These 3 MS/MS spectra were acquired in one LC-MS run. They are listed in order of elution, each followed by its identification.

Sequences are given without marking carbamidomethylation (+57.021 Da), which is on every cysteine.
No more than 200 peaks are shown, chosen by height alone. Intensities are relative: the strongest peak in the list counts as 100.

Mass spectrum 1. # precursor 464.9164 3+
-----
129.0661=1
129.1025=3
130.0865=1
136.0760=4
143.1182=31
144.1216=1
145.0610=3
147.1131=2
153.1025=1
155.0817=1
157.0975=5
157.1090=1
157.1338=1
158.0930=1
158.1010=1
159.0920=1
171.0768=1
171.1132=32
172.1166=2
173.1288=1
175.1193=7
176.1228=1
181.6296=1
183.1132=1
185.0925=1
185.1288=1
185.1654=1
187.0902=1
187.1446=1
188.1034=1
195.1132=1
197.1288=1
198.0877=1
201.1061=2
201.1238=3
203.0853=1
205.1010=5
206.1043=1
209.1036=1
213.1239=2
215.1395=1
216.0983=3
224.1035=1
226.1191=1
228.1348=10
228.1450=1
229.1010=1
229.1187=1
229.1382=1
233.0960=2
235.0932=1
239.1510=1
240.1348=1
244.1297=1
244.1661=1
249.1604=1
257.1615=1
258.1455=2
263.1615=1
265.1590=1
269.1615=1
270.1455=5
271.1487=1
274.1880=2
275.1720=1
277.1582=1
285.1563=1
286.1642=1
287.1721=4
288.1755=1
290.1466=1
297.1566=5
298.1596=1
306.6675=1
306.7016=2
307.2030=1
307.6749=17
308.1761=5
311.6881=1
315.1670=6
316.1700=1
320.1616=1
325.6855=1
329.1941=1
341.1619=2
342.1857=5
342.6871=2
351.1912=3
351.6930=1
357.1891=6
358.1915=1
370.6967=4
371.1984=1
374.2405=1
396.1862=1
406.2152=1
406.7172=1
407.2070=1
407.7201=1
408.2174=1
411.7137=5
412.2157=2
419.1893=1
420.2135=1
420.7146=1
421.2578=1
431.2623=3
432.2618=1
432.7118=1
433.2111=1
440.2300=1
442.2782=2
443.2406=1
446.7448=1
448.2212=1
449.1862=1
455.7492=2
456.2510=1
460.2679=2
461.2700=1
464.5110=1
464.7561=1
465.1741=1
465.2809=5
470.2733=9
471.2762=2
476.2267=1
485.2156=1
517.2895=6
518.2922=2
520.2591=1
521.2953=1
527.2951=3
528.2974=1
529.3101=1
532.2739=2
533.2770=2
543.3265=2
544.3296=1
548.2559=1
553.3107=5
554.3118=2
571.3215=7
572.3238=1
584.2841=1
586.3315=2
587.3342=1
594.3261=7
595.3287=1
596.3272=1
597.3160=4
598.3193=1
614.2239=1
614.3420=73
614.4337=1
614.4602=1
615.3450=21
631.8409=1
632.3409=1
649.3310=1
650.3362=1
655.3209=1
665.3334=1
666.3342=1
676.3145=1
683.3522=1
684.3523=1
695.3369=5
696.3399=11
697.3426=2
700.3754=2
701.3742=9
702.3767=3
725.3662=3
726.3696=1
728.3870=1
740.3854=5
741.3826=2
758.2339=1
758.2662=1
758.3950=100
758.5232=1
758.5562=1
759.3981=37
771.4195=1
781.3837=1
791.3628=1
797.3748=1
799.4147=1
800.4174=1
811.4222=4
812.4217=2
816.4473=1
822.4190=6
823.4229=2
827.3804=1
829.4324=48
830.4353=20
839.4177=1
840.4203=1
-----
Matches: {"RAEITPMYGVQK": "90%"}
Explained intensity: 13%
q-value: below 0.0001
Source protein: Growth hormone-inducible transmembrane protein (Ghitm, G3HLR4)
Species: Cricetulus griseus
Precursor neutral mass: 1391.727 Da
Order not fixed by the main ion series: R1-A2
Identified fragments: [(129.1025, "y(1)-H2O"), (130.0865, "y(1)-NH3"), (136.0760, "Imm-Y"), (147.1131, "y(1)"), (228.1450, "b(2)"), (257.1615, "y(2)-H2O"), (258.1455, "y(2)-NH3"), (275.1720, "y(2)"), (277.1582, "b(5)-H2O++"), (286.1642, "b(5)++"), (325.6855, "b(6)-H2O++"), (329.1941, "a(3)"), (357.1891, "b(3)"), (358.1915, "b(3) M+1"), (374.2405, "y(3)"), (411.7137, "y(7)++"), (412.2157, "y(7)++ M+1"), (431.2623, "y(4)"), (432.2618, "y(4) M+1"), (442.2782, "a(4)"), (470.2733, "b(4)"), (471.2762, "b(4) M+1"), (543.3265, "a(5)"), (544.3296, "a(5) M+1"), (553.3107, "b(5)-H2O"), (554.3118, "b(5)-H2O M+1"), (571.3215, "b(5)"), (572.3238, "b(5) M+1"), (594.3261, "y(5)"), (595.3287, "y(5) M+1"), (596.3272, "y(5) M+2"), (725.3662, "y(6)"), (726.3696, "y(6) M+1"), (771.4195, "a(7)"), (799.4147, "b(7)"), (800.4174, "b(7) M+1"), (822.4190, "y(7)"), (823.4229, "y(7) M+1")]
Probably mixed in: VAGSPGWVR (2+, m/z 464.75): b(2) 171.1132, y(1) 175.1193, b(3) 228.1348, y(2) 274.1880, b(4) 315.1670, y(3) 460.2679, y(4) 517.2895, y(5) 614.3420, b(7) 655.3209, y(6) 701.3742, y(7) 758.3950, y(8) 829.4324

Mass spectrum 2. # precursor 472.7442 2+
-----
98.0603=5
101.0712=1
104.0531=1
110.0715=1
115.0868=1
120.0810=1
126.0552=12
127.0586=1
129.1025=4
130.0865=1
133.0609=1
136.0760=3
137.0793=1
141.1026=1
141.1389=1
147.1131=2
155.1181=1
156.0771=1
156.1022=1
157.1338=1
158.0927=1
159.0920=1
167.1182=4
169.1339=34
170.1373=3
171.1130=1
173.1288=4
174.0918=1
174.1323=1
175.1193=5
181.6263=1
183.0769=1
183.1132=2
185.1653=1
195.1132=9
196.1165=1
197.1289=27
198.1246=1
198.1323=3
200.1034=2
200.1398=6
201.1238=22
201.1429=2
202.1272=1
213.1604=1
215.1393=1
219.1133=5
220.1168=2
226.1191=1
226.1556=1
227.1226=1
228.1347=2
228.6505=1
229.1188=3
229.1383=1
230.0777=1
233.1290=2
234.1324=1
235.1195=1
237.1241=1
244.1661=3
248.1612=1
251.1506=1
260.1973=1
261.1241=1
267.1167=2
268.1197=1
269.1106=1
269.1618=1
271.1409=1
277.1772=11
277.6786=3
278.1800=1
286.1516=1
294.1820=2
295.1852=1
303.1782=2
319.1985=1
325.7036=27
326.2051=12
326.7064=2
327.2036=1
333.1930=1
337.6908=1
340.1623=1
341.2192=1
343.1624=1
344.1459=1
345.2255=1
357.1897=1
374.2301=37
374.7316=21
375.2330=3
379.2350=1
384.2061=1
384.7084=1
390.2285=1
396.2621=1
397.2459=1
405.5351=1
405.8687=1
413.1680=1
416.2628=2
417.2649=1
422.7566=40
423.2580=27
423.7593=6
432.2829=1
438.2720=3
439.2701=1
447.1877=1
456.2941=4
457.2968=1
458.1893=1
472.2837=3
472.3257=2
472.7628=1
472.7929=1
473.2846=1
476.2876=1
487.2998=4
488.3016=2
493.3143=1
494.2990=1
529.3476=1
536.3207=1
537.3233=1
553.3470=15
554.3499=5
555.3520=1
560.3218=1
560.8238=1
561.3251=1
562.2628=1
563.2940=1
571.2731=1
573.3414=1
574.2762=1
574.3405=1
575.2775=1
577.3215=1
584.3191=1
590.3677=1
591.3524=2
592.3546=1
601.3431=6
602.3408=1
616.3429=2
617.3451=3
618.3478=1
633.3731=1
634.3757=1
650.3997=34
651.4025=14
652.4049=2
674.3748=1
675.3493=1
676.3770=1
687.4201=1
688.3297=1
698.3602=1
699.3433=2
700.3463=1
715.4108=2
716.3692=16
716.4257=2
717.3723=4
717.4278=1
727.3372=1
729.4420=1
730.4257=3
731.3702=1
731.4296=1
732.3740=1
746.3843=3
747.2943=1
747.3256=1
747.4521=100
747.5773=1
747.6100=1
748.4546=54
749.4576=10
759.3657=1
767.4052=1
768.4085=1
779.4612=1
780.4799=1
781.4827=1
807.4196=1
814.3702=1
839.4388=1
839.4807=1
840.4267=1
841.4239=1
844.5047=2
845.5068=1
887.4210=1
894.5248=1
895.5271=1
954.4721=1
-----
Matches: {"DIDNLAQR": "90%"}
Explained intensity: 10%
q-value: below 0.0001
Precursor neutral mass: 943.474 Da
Order not fixed by the main ion series: D1-I2
Identified fragments: [(101.0712, "Imm-Q"), (158.0927, "y(1)-NH3"), (175.1193, "y(1)"), (201.1238, "a(2)"), (202.1272, "a(2) M+1"), (229.1188, "b(2)"), (286.1516, "y(2)-NH3"), (303.1782, "y(2)"), (344.1459, "b(3)"), (357.1897, "y(3)-NH3"), (458.1893, "b(4)"), (487.2998, "y(4)"), (488.3016, "y(4) M+1"), (571.2731, "b(5)"), (584.3191, "y(5)-NH3"), (601.3431, "y(5)"), (602.3408, "y(5) M+1"), (698.3602, "y(6)-H2O"), (699.3433, "y(6)-NH3"), (700.3463, "y(6)-NH3 M+1"), (716.3692, "y(6)"), (717.3723, "y(6) M+1")]

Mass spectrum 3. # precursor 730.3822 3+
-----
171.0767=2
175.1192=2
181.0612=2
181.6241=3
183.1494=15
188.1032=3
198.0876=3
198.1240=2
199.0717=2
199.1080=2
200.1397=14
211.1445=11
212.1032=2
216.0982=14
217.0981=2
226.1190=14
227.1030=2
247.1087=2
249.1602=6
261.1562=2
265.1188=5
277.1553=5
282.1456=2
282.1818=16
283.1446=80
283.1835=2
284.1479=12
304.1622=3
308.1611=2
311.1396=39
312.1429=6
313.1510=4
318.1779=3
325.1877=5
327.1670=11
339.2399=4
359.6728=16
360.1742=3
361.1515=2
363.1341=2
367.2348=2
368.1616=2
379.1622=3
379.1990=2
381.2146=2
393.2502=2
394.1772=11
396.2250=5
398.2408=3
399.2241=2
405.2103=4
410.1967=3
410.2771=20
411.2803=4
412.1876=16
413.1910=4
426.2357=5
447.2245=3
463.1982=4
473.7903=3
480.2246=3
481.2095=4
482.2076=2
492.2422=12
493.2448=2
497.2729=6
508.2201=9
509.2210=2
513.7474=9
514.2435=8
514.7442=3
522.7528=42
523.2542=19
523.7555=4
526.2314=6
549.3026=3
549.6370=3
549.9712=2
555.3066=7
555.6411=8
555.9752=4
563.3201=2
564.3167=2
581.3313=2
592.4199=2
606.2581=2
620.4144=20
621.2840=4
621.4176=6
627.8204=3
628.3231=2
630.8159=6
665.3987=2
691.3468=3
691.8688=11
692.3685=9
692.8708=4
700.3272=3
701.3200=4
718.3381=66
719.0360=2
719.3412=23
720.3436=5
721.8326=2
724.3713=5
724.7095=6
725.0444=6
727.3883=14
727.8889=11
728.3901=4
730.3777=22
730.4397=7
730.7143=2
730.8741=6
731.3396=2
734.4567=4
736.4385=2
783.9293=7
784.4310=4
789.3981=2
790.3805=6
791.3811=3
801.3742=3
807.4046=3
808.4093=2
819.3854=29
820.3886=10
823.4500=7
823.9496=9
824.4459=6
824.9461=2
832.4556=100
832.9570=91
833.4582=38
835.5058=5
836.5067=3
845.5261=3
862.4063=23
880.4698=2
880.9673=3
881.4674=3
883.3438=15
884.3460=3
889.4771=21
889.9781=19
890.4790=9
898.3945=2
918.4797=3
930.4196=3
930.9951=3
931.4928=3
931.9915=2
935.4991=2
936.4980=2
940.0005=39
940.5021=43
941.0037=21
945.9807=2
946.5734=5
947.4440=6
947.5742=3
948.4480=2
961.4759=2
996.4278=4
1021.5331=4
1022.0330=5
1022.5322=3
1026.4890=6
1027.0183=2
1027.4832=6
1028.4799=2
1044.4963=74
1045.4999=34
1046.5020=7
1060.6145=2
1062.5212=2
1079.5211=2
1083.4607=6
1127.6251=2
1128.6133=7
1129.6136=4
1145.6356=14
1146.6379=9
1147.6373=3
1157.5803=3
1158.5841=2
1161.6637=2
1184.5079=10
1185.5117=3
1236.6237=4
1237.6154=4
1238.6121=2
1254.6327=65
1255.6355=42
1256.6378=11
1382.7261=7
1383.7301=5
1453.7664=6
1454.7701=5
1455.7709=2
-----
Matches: {"FYTNPIAKPIPQTPESSGNK": "99%"}
Explained intensity: 86%
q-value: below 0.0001
Precursor neutral mass: 2188.125 Da
Order not fixed by the main ion series: N19-K20
Identified fragments: [(183.1494, "internal PI-CO"), (188.1032, "internal TN-CO"), (198.0876, "internal TN-H2O"), (198.1240, "internal PQ-CO"), (199.1080, "internal TP"), (200.1397, "internal AK"), (211.1445, "internal PI"), (212.1032, "internal NP"), (216.0982, "internal TN"), (226.1190, "internal PQ"), (227.1030, "internal PE"), (247.1087, "internal YT-H2O"), (261.1562, "y(2)"), (265.1188, "internal YT"), (282.1818, "internal PIA"), (283.1446, "a(2)"), (283.1835, "internal PIA M+1"), (284.1479, "a(2) M+1"), (311.1396, "b(2)"), (312.1429, "b(2) M+1"), (313.1510, "internal TNP"), (318.1779, "y(3)"), (325.1877, "internal NPI"), (327.1670, "internal PQT"), (339.2399, "internal KPI"), (359.6728, "y(7)++"), (360.1742, "y(7)++ M+1"), (361.1515, "internal YTN-H2O"), (379.1622, "internal YTN"), (394.1772, "b(3)-H2O"), (396.2250, "internal NPIA"), (405.2103, "y(4)"), (410.1967, "y(8)++"), (410.2771, "internal PIAK"), (411.2803, "internal PIAK M+1"), (412.1876, "b(3)"), (413.1910, "b(3) M+1"), (426.2357, "internal TNPI"), (492.2422, "y(5)"), (493.2448, "y(5) M+1"), (508.2201, "b(4)-H2O"), (509.2210, "b(4)-H2O M+1"), (513.7474, "y(10)-H2O++"), (522.7528, "y(10)++"), (523.2542, "y(10)++ M+1"), (523.7555, "y(10)++ M+2"), (526.2314, "b(4)"), (606.2581, "b(5)-NH3"), (620.4144, "internal PIAKPI"), (621.2840, "y(6)"), (621.4176, "internal PIAKPI M+1"), (627.8204, "y(12)++"), (628.3231, "y(12)++ M+1"), (691.8688, "y(13)++"), (692.3685, "y(13)++ M+1"), (692.8708, "y(13)++ M+2"), (700.3272, "y(7)-H2O"), (718.3381, "y(7)"), (719.3412, "y(7) M+1"), (720.3436, "y(7) M+2"), (724.3713, "prec-H2O+++"), (724.7095, "prec-H2O+++ M+1"), (725.0444, "prec-H2O+++ M+2"), (727.3883, "y(14)++"), (727.8889, "y(14)++ M+1"), (728.3901, "y(14)++ M+2"), (730.3777, "prec+++"), (730.7143, "prec+++ M+1"), (783.9293, "y(15)++"), (784.4310, "y(15)++ M+1"), (789.3981, "b(7)-H2O"), (790.3805, "b(7)-NH3"), (791.3811, "b(7)-NH3 M+1"), (801.3742, "y(8)-H2O"), (807.4046, "b(7)"), (808.4093, "b(7) M+1"), (819.3854, "y(8)"), (820.3886, "y(8) M+1"), (823.4500, "y(16)-H2O++"), (823.9496, "y(16)-NH3++"), (824.4459, "y(16)-NH3++ M+1"), (824.9461, "y(16)-NH3++ M+2"), (832.4556, "y(16)++"), (832.9570, "y(16)++ M+1"), (833.4582, "y(16)++ M+2"), (880.4698, "y(17)-H2O++"), (880.9673, "y(17)-NH3++"), (881.4674, "y(17)-NH3++ M+1"), (889.4771, "y(17)++"), (889.9781, "y(17)++ M+1"), (890.4790, "y(17)++ M+2"), (918.4797, "b(8)-NH3"), (930.4196, "y(9)-NH3"), (930.9951, "y(18)-H2O++"), (931.4928, "y(18)-H2O++ M+1"), (931.9915, "y(18)-H2O++ M+2"), (935.4991, "b(8)"), (936.4980, "b(8) M+1"), (940.0005, "y(18)++"), (940.5021, "y(18)++ M+1"), (941.0037, "y(18)++ M+2"), (947.4440, "y(9)"), (948.4480, "y(9) M+1"), (1021.5331, "y(19)++"), (1022.0330, "y(19)++ M+1"), (1022.5322, "y(19)++ M+2"), (1026.4890, "y(10)-H2O"), (1027.4832, "y(10)-H2O M+1"), (1028.4799, "y(10)-H2O M+2"), (1044.4963, "y(10)"), (1045.4999, "y(10) M+1"), (1046.5020, "y(10) M+2"), (1127.6251, "b(10)-H2O"), (1128.6133, "b(10)-NH3"), (1129.6136, "b(10)-NH3 M+1"), (1145.6356, "b(10)"), (1146.6379, "b(10) M+1"), (1147.6373, "b(10) M+2"), (1157.5803, "y(11)"), (1158.5841, "y(11) M+1"), (1236.6237, "y(12)-H2O"), (1237.6154, "y(12)-NH3"), (1238.6121, "y(12)-NH3 M+1"), (1254.6327, "y(12)"), (1255.6355, "y(12) M+1"), (1256.6378, "y(12) M+2"), (1382.7261, "y(13)"), (1383.7301, "y(13) M+1"), (1453.7664, "y(14)"), (1454.7701, "y(14) M+1"), (1455.7709, "y(14) M+2")]
Probably mixed in: SLPTTVPESPNYR (2+, m/z 730.87): y(1) 175.1192, b(4) 399.2241, y(7) 862.4063, y(8) 961.4759, y(9) 1062.5212

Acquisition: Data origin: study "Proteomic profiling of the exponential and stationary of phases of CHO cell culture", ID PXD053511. In terms of species, the sample is from Cricetulus griseus. Enzyme used for proteolysis: trypsin. These are HCD spectra acquired on Orbitrap Eclipse.